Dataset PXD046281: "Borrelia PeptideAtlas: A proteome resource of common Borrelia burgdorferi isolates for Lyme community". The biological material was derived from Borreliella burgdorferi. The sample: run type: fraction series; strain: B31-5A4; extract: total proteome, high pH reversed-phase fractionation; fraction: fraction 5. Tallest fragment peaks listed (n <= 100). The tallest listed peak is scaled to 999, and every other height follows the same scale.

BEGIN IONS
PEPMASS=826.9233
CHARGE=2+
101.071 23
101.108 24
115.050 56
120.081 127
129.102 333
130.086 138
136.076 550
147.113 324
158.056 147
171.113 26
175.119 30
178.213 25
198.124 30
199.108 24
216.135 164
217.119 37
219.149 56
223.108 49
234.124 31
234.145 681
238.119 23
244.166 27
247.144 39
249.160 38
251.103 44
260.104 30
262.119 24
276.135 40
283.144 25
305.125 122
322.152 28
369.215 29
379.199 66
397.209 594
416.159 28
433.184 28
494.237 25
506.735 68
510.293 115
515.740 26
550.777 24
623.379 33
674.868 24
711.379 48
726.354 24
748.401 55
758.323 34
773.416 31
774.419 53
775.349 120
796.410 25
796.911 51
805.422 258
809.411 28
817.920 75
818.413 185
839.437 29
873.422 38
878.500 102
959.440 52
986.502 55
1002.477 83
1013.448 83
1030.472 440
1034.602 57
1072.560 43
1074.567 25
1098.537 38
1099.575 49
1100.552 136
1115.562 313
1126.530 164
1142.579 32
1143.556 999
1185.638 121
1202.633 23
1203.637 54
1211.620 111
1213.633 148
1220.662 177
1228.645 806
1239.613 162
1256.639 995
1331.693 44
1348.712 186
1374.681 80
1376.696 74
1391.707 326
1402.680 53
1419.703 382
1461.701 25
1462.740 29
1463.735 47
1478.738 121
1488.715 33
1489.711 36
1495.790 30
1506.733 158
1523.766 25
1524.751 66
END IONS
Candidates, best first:
  [Acetyl]-N[Deamidated]FQGERPSALIYSK, 90%
PTMs: acetylation on the N-terminus and deamidation on N1 | Molecular formula: C74H113N19O24 | Calculated monoisotopic mass: 1651.8206 Da | Error: +6.9 ppm | Share of listed intensity explained: 80%
Annotated peaks:
imm Q: 101.071
imm K: 101.108
imm F: 120.081
y1-H2O: 129.102
y1-NH3: 130.086
imm Y: 136.076
y1: 147.113
y2-H2O: 216.135
y2-NH3: 217.119
YS-CO internal: 223.108
y2: 234.145
YS internal: 251.103
FQ internal: 276.135
PSAL internal: 369.215
y3-H2O: 379.199
y3: 397.209
b3-NH3: 416.159
b3: 433.184
b9-H2O++: 506.735
y4: 510.293
b9++: 515.740
y5: 623.379
y12++: 674.868
y13++: 748.401
b6-NH3: 758.323
b6: 775.349
parent-H2O++: 817.920
parent-NH3++: 818.413
y8: 878.500
b8: 959.440
a9: 1002.477
b9-NH3: 1013.448
b9: 1030.472
y9: 1034.602
a10: 1115.562
b10-NH3: 1126.530
b10: 1143.556
y11-H2O: 1202.633
y11-NH3: 1203.637
y11: 1220.662
a11: 1228.645
b11-NH3: 1239.613
b11: 1256.639
y12-NH3: 1331.693
y12: 1348.712
a12: 1391.707
b12-NH3: 1402.680
b12: 1419.703
y13-NH3: 1478.738
b13-H2O: 1488.715
b13-NH3: 1489.711
y13: 1495.790
b13: 1506.733